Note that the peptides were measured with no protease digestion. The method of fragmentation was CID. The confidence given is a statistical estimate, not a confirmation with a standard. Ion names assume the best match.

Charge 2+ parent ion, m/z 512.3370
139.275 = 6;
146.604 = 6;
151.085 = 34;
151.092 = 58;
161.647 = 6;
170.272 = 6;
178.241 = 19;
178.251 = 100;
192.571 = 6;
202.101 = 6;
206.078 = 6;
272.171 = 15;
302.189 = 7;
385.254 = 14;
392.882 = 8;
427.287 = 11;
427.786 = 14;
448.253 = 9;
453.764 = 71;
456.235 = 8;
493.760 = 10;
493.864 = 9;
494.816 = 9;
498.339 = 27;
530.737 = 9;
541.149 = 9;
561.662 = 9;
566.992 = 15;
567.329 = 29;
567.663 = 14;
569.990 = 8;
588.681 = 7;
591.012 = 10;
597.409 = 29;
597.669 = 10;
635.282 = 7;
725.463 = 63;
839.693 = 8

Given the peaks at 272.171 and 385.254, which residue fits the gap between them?
The match is leucine or isoleucine (L/I): gap 113.083, residue mass 113.084.

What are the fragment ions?
272.17: y(2)
385.25: y(3)
427.29: y(7)(2+)
498.34: y(4)
597.41: y(5)
725.46: y(6)

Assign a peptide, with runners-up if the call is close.
GLKQVIIPR, 99%

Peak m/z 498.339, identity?
For m/z 498.339, the assignment is y(4): the last 4 residues (IIPR), charge 1+.

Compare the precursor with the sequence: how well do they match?
Compared with the calculated m/z (512.3373), the error amounts to -0.6 ppm.

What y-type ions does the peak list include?
y2, y3, y4, y5, y6 and y7.